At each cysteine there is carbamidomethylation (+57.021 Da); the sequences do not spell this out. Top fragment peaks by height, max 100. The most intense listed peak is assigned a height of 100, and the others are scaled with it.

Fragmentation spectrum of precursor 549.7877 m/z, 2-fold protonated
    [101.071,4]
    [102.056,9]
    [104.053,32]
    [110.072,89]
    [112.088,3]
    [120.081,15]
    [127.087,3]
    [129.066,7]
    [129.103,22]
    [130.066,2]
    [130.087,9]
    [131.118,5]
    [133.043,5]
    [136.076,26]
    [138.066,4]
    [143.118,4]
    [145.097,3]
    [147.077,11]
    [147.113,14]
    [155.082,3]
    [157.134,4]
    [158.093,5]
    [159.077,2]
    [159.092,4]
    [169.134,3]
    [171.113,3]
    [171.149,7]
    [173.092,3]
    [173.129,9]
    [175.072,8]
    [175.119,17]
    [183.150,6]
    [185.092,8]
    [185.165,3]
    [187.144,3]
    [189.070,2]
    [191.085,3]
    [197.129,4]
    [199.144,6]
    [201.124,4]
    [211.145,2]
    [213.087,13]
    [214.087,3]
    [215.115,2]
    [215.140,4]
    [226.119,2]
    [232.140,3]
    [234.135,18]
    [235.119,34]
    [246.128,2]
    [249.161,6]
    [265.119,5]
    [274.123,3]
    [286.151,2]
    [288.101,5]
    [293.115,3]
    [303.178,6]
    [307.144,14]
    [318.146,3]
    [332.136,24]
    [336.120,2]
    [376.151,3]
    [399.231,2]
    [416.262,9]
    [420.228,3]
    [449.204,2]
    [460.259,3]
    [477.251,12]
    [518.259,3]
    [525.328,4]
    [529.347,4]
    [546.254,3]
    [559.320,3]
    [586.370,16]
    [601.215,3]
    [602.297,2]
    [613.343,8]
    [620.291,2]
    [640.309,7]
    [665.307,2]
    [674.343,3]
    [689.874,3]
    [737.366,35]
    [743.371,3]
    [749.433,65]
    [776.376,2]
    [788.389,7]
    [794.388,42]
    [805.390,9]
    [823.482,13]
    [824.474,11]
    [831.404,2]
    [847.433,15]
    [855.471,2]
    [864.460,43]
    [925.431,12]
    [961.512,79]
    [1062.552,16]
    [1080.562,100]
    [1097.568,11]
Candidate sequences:
  HPDYGLLAGR [confident, 99%]
Mods: none; Theoretical neutral mass: 1097.5618 Da; Mass error: -0.9 ppm; Cleavages seen: 9 of 9; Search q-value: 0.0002; Organism: Trypanosoma brucei; Residues the ladder does not order: none
Peak assignments: 175.119 y1, 232.140 y2, 303.178 y3, 416.262 y4, 529.347 y5, 586.370 y6, 749.433 y7, 864.460 y8, 961.512 y9, 235.119 b2, 158.093 y1-NH3, 215.115 y2-NH3, 286.151 y3-NH3, 847.433 y8-NH3, 332.136 b3-H2O, 665.307 b6-H2O, 101.071 int AG-CO, 129.066 int AG, 143.118 int GL-CO, 171.113 int GL, 185.092 int PD-CO, 213.087 int PD, 336.120 int DYG, 376.151 int PDY, 449.204 int DYGL, 546.254 int PDYGL, 110.072 imm(H), 112.088 imm(R-NH3), 136.076 imm(Y)

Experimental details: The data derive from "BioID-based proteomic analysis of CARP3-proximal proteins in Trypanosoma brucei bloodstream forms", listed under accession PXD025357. Material from Trypanosoma brucei was analysed. The sample: material: cells; time: bloodstream form. Digestion protease: trypsin. For these measurements the instrument was Q Exactive. Where isotope peaks gave a fragment's charge, it was converted to its singly charged m/z.